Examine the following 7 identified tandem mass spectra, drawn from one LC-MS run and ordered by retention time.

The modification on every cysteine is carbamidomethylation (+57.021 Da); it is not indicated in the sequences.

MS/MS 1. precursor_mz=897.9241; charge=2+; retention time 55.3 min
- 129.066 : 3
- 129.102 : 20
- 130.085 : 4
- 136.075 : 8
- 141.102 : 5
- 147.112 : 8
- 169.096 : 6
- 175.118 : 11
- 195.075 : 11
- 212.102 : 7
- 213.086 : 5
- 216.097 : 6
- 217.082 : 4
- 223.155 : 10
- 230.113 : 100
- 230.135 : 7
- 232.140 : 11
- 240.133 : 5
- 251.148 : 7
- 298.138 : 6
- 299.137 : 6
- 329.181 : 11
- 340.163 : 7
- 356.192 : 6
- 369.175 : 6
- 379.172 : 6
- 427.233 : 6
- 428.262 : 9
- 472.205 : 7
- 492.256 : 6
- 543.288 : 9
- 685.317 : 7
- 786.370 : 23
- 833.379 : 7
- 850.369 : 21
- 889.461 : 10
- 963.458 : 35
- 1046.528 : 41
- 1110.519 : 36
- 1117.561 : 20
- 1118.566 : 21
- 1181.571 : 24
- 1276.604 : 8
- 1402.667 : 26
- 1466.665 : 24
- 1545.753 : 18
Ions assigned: y(1) +R (175.118), y(2) +G (232.140), y(3) +M[+15.9949] (379.172), y(4) +L (492.256), y(7) +NED (850.369), y(8) +L (963.458), y(9) +F (1110.519), y(10) +A (1181.571), y(13) +GNN (1466.665), b(2) +TQ (230.113), b(3) +V (329.181), b(7) (685.317), y(4)-CH4SO (428.262), y(5)-CH4SO (543.288), y(7)-CH4SO (786.370), y(9)-CH4SO (1046.528), y(10)-CH4SO (1117.561), y(13)-CH4SO (1402.667), b(2)-H2O (212.102), b(2)-NH3 (213.086), b(4)-NH3 (369.175), internal LNED (472.205), y(10)-CH4SO 13C (1118.566)
Candidates, best first:
1) TQVGNNAFLNEDLM[+15.9949]GR (prob. 99%)
Elemental formula: C74H119N23O27S | Share of listed intensity explained: 72% | Backbone bonds with an ion: 10 of 15 | Source protein: Zeta-carotene desaturase, chloroplastic/chromoplastic (PANT1444_LOCUS20762, A0A7S0I513)

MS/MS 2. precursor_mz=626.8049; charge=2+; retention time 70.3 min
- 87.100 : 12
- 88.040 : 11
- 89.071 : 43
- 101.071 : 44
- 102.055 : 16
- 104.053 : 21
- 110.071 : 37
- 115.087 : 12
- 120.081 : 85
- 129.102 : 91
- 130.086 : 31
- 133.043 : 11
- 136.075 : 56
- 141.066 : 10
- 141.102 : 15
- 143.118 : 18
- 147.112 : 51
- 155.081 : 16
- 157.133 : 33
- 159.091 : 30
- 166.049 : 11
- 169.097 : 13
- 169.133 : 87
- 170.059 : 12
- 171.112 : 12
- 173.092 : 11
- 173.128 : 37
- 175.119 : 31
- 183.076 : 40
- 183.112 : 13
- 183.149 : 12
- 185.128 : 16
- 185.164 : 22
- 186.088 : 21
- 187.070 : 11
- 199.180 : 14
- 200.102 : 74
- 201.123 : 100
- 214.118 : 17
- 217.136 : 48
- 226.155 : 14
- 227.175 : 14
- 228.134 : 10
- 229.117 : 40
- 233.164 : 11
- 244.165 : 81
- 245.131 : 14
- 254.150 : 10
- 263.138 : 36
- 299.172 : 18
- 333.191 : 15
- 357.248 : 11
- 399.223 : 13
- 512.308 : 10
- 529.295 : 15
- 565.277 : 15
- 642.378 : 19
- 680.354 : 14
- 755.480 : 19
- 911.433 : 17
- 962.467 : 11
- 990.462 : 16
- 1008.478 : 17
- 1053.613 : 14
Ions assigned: y(1) +K (147.112), y(2) +W (333.191), y(4) +TM (565.277), y(9) (1008.478), b(2) +LM (245.131), y(1)-H2O (129.102), y(1)-NH3 (130.086), y(9)-H2O (990.462), a(2) (217.136), imm D (88.040), imm M (104.053), imm W (159.091)
Candidates, best first:
1) LMDASGITMWK (prob. 90%)
Elemental formula: C55H89N13O16S2 | Share of listed intensity explained: 21% | Backbone bonds with an ion: 4 of 10

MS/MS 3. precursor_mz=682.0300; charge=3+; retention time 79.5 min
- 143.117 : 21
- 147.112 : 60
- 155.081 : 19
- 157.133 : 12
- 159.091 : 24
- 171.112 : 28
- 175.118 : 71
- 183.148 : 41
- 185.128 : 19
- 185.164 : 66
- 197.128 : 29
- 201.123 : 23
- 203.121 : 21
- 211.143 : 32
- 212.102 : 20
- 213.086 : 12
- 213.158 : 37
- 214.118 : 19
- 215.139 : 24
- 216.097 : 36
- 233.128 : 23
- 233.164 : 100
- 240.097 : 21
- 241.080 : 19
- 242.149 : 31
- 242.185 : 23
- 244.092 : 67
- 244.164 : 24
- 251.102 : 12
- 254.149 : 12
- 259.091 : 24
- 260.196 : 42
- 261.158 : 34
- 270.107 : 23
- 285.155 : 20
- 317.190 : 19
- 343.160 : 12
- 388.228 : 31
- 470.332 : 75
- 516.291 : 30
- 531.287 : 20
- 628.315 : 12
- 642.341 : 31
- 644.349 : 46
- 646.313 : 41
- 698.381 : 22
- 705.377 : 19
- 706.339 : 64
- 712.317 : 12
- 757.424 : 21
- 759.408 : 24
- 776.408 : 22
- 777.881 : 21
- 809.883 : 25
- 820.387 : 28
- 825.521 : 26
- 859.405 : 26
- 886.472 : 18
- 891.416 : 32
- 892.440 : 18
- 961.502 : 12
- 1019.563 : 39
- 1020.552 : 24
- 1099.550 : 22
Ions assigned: y(1) +K (147.112), y(6) (706.339), y(7) +N (820.387), y(8) +A (891.416), b(2) +IV (213.158), b(9) (698.381), y(6)-CH4SO (642.341), a(2) (185.164)
Candidates, best first:
1) IVAGGTAGAIASAIANPSDLM[+15.9949]K (prob. 90%)
Elemental formula: C87H150N24O30S | Share of listed intensity explained: 18% | Backbone bonds with an ion: 6 of 21 | Source protein: Mitochondrial carrier protein (PANT1444_LOCUS14358, A0A7S0HS83)

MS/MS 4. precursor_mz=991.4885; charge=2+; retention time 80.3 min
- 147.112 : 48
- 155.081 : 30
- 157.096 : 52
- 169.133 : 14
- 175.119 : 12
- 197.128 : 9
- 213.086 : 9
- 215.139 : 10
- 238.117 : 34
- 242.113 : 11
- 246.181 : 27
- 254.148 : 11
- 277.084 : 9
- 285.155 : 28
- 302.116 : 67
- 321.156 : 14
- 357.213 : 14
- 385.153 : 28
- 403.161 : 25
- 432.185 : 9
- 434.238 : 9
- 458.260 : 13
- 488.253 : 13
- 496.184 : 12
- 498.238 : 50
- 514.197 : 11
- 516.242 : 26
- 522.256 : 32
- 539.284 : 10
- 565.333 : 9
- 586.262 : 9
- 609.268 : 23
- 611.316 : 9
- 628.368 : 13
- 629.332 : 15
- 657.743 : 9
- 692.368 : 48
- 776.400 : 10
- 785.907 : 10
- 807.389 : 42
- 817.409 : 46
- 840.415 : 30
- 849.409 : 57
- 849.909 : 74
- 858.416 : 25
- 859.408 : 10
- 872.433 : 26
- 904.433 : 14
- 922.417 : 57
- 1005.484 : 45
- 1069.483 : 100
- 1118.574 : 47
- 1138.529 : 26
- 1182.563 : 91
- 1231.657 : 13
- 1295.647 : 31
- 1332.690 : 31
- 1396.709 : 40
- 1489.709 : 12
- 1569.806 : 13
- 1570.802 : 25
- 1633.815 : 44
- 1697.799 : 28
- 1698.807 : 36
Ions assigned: y(1) +K (147.112), y(2) +V (246.181), y(4) +M[+15.9949]E (522.256), y(6) +GL (692.368), y(7) +D (807.389), y(8) +D (922.417), y(9) +F (1069.483), y(10) +L (1182.563), y(11) +L (1295.647), y(12) +T (1396.709), y(15) +PGM[+15.9949] (1697.799), y(15)++ (849.409), b(2) +GV (157.096), b(3) +Q (285.155), b(6) +PGM[+15.9949] (586.262), y(3)-H2O (357.213), y(4)-CH4SO (458.260), y(6)-CH4SO (628.368), y(8)-CH4SO (858.416), y(9)-CH4SO (1005.484), y(10)-CH4SO (1118.574), y(11)-CH4SO (1231.657), y(15)-CH4SO (1633.815), y(15)-CH4SO++ (817.409), y(15)-H2O++ (840.415), y(16)-H2O++ (904.433), internal PG (155.081), internal TL-H2O (197.128), internal TL (215.139), internal M[+15.9949]E (277.084), internal PGM[+15.9949] (302.116), internal PGM[+15.9949]T (403.161), internal PGM[+15.9949]TLL (629.332), y(15)++ 13C (849.909), y(15) 13C (1698.807)
Candidates, best first:
1) GVQPGM[+15.9949]TLLFDDGLM[+15.9949]EVK (prob. 90%)
Elemental formula: C86H140N20O29S2 | Share of listed intensity explained: 72% | Backbone bonds with an ion: 12 of 17 | Source protein: Pyruvate kinase (PANT1444_LOCUS11186, A0A7S0ENP3)

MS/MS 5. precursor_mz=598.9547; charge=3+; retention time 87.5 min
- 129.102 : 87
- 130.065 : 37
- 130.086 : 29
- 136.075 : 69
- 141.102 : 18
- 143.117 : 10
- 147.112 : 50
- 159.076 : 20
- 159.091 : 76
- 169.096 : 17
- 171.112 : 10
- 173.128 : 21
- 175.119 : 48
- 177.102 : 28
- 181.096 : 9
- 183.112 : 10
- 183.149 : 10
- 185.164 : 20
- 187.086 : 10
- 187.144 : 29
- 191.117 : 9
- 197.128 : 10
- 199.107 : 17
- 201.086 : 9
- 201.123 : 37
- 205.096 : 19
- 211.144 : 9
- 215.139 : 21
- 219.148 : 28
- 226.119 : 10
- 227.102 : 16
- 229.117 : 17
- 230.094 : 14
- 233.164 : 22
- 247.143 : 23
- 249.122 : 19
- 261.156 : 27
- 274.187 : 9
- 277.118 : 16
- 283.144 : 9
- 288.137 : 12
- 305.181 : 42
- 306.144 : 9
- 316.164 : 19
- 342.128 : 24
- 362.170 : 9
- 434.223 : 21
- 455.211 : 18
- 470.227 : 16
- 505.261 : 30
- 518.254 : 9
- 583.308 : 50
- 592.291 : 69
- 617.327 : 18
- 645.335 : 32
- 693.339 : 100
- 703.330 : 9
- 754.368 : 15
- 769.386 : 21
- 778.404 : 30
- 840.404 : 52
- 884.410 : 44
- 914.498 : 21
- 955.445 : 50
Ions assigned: y(1) +K (147.112), y(3) +SA (305.181), y(4) +E (434.223), y(5) +A (505.261), y(6) +S (592.291), y(7) +T (693.339), y(8) +F (840.404), b(4) (470.227), b(5) +I (583.308), b(6) +W (769.386), b(7) +D (884.410), b(8) +A (955.445), y(1)-H2O (129.102), y(1)-NH3 (130.086), y(2)-NH3 (201.123), y(6)-NH3++ (288.137), b(3)-H2O++ (169.096), b(4)-NH3++ (227.102), internal SA (159.076), internal AE (201.086), internal DI (229.117), internal FT (249.122), internal PED (342.128), internal PEDI (455.211), imm W (159.091)
Candidates, best first:
1) KPEDIWDAFTSAESAK (prob. 99%)
Elemental formula: C80H119N19O28 | Share of listed intensity explained: 56% | Backbone bonds with an ion: 11 of 15 | Source protein: Nop domain-containing protein (PANT1444_LOCUS20872, A0A7S0NG10)

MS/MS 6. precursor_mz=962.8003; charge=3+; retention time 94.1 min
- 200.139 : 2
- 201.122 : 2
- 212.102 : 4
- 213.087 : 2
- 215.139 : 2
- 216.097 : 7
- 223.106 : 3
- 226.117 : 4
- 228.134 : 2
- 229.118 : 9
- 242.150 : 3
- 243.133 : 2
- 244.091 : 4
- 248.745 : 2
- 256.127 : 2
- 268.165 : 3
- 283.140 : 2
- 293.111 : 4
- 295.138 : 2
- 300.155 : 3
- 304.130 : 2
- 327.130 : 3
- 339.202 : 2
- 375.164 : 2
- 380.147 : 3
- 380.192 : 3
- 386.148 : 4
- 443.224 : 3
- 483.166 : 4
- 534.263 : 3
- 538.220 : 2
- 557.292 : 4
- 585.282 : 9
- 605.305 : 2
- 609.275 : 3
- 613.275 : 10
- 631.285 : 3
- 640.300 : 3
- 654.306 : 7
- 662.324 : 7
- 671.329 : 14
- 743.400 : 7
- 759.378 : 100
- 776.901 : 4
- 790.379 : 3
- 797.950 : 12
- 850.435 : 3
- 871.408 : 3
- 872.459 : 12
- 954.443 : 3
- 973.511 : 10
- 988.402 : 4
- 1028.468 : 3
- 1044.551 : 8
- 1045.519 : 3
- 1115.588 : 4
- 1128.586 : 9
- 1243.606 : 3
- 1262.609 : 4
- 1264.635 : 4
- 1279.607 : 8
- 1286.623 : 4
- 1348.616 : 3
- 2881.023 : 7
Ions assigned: y(4) (534.263), y(5) +A (605.305), y(6) +G (662.324), y(7) +P (759.378), y(7)++ (380.192), y(8) +I (872.459), y(9) +T (973.511), y(10) +A (1044.551), y(11) +A (1115.588), b(2) +VE (229.118), b(5) +TNL (557.292), b(6) +N (671.329), b(11) (1279.607), b(6)-NH3 (654.306), b(9)-NH3 (1028.468), b(12)-H2O (1348.616), a(2) (201.122), internal NL-CO (200.139), internal NP (212.102), internal TI (215.139), internal TN (216.097), internal PGA (226.117), internal NL (228.134), internal EL (243.133), internal IPG (268.165), internal YE (293.111), internal YY (327.130), internal IPGA (339.202), internal PNY (375.164), internal SYE (380.147), internal PGAC (386.148), internal TNLN (443.224), internal PGACNL (613.275)
Candidates, best first:
1) VETNLNPNYYASYELAATIPGACNLK (prob. 90%)
Elemental formula: C128H196N32O42S | Share of listed intensity explained: 68% | Backbone bonds with an ion: 12 of 25

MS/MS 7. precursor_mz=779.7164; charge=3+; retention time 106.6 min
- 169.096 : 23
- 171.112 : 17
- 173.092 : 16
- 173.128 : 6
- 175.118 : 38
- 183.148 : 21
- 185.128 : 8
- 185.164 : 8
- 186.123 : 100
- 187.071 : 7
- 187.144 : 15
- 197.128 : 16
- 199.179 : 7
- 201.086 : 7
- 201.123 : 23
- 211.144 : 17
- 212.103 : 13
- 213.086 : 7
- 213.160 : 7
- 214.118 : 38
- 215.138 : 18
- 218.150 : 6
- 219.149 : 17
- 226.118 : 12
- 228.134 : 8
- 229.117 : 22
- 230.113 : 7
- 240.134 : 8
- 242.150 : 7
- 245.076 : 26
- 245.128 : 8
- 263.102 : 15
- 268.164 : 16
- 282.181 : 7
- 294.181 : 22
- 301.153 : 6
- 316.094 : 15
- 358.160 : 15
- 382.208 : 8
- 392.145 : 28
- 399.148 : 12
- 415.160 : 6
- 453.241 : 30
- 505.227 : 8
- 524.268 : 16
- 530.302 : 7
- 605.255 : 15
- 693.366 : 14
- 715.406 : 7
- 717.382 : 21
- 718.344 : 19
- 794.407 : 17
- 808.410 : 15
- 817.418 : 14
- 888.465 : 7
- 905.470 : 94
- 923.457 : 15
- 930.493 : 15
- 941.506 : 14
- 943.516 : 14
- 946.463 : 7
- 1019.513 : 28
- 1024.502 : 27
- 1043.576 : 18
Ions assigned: y(4) (524.268), y(7) +GVQ (808.410), y(8) +P (905.470), y(8)++ (453.241), y(9) +N (1019.513), b(2) +NV (214.118), b(5) +FDE (605.255), b(6) +I (718.344), b(8) +ID (946.463), a(2) (186.123), internal DEI (358.160), internal PGVQ (382.208), internal FDE (392.145), internal FDEI (505.227)
Candidates, best first:
1) NVFDEIIDEATANPGVQTFEK (prob. 90%)
Elemental formula: C103H157N25O37 | Share of listed intensity explained: 38% | Backbone bonds with an ion: 8 of 20 | Source protein: Phosphotransferase (PANT1444_LOCUS8954, A0A7S0ELF7)
Probable second peptide in the scan: EGM[+15.9949]VVTLAPLTAITETYANGLR, 3+, precursor 779.41. Ions: y(1) (175.118), b(2) (187.071), y(5) (530.302), y(6) (693.366), y(8) (923.457), y(9) (1024.502)

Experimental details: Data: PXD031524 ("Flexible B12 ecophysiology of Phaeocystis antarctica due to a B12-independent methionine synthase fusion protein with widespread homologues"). Biological source: Phaeocystis antarctica. For digestion, trypsin was used. Instrument: Q Exactive.